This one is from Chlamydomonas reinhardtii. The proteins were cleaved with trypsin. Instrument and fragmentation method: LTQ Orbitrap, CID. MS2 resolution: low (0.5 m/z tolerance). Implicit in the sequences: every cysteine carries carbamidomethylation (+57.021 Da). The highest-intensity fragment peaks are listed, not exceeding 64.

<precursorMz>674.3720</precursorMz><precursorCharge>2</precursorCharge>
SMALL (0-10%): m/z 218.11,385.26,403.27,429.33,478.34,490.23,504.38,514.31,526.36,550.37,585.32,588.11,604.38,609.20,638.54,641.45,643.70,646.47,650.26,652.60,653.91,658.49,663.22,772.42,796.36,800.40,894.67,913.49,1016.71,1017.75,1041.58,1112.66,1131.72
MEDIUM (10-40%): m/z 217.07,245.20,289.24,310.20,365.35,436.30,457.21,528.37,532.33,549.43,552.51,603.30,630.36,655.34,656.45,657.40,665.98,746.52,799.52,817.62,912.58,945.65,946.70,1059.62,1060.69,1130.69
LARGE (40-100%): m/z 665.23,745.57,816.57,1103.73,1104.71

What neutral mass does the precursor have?
1346.729 Da [(m/z − 1.00728) × 2].

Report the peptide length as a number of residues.
Length: 13 residues.

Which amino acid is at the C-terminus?
A = alanine.

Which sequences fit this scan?
MISAEAPVLFAKA, high

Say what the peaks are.
289.24 → y3
436.30 → y4
549.43 → y5
745.57 → y7
816.57 → y8
945.65 → y9
1016.71 → y10
1103.73 → y11
552.51 → y11(2+)
609.20 → y12(2+)
245.20 → b2
403.27 → b4
532.33 → b5
603.30 → b6
799.52 → b8
912.58 → b9
1059.62 → b10
1130.69 → b11
385.26 → b4-18
514.31 → b5-18
585.32 → b6-18
894.67 → b9-18
1041.58 → b10-18
1112.66 → b11-18
504.38 → a5
665.23 → precursor-18(2+)
550.37 → y5 isotope
604.38 → b6 isotope
746.52 → y7 isotope
800.40 → b8 isotope
817.62 → y8 isotope
913.49 → b9 isotope
946.70 → y9 isotope
1017.75 → y10 isotope
1060.69 → b10 isotope
1104.71 → y11 isotope
1131.72 → b11 isotope